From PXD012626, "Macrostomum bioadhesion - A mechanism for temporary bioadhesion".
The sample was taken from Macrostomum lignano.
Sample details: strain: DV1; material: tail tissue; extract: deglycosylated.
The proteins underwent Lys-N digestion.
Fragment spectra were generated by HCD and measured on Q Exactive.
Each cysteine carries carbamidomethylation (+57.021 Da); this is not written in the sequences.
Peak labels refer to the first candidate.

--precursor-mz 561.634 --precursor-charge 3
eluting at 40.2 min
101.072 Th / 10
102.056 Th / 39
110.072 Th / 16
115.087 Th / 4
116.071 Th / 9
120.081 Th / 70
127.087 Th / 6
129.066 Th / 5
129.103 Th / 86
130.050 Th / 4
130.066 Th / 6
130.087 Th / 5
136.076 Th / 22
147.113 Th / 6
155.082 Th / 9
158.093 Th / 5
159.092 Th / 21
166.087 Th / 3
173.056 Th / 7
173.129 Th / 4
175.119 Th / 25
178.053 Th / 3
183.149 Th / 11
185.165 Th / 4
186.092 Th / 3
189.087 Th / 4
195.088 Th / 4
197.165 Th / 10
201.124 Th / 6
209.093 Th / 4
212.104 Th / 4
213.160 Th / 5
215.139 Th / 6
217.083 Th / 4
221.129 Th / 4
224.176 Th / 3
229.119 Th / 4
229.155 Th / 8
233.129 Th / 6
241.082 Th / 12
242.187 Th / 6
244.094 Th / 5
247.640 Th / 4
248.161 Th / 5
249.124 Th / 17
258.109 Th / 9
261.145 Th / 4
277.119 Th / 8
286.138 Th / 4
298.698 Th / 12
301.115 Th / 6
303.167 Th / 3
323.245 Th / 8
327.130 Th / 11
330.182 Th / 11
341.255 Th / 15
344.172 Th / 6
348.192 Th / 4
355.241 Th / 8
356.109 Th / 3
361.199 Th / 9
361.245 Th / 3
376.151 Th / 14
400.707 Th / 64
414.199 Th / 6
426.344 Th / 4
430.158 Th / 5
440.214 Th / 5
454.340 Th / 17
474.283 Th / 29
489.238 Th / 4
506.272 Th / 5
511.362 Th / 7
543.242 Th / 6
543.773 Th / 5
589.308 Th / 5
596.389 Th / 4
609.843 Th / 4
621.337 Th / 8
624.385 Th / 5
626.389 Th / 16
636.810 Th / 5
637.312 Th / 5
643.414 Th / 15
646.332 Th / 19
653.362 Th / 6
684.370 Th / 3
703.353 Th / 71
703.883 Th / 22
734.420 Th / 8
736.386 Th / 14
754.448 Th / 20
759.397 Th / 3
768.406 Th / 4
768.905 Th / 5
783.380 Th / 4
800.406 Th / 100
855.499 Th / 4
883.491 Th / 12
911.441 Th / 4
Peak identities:
m/z 101.07: immonium Q
m/z 102.06: immonium E
m/z 127.09: int. PG-CO
m/z 155.08: int. PG
m/z 158.09: y1-NH3
m/z 159.09: immonium W
m/z 173.06: int. GD
m/z 175.12: y1
m/z 185.17: int. LV-CO
m/z 201.12: int. DL-CO
m/z 212.10: int. PGG
m/z 213.16: int. LV
m/z 224.18: b2-H2O
m/z 229.12: int. DL
m/z 242.19: b2
m/z 244.09: int. DQ
m/z 258.11: int. QE
m/z 286.14: int. LGD
m/z 301.12: int. GDQ
m/z 323.25: b3-H2O
m/z 327.13: int. PGGD
m/z 341.26: b3
m/z 344.17: y2-NH3
m/z 361.20: y2
m/z 400.71: y7++
m/z 414.20: int. LGDQ
m/z 426.34: a4
m/z 430.16: int. GDQE
m/z 440.21: int. PGGDL
m/z 454.34: b4
m/z 474.28: y3
m/z 511.36: b5
m/z 589.31: y4
m/z 626.39: b6
m/z 646.33: y5
m/z 703.35: y6
m/z 754.45: b7
m/z 783.38: y7-NH3
m/z 800.41: y7
m/z 855.50: a8
m/z 883.49: b8
m/z 911.44: y8-H2O
Proposed peptide: KLVLGDQEPGGDLWR (99%)
PTMs: none
Formula: C75H119N21O23
Monoisotopic mass: 1681.8788 Da
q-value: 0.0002
Observed mass: 1681.880 Da